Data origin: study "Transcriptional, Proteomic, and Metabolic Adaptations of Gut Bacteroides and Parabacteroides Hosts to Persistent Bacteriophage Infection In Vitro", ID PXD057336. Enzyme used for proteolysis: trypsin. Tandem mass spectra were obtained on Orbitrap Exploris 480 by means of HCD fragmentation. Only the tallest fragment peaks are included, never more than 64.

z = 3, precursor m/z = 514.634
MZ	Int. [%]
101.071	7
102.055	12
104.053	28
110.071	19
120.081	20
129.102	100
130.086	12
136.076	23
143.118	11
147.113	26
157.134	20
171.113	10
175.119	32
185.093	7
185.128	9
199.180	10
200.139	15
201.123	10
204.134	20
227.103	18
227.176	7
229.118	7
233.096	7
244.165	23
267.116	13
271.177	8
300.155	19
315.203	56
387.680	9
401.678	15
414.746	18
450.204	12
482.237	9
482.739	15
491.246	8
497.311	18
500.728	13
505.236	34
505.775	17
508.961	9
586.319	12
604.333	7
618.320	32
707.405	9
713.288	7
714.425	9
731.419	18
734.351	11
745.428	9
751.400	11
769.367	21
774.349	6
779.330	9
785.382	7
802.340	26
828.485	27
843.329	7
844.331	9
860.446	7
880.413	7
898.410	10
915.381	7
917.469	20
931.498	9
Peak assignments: imm. E at 102.055, y1-18 at 129.102, y1-17 at 130.086, y1 at 147.113, y2 at 204.134, y8^2+ at 414.746, parent-17^3+ at 508.961, b6 at 586.319, y14^2+ at 707.405, b7 at 714.425, y8 at 828.485
Assignment: KGGETLKPSIDLVGK
Certainty: 90%
Elemental formula: C68H120N18O22
Calculated monoisotopic mass: 1540.8825 Da
Bond coverage: 5 of 14
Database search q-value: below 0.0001
Protein's organism: Bacteroides intestinalis
Neutral mass: 1540.880 Da
Order not fixed by the main ion series: G2-L6, P8-V13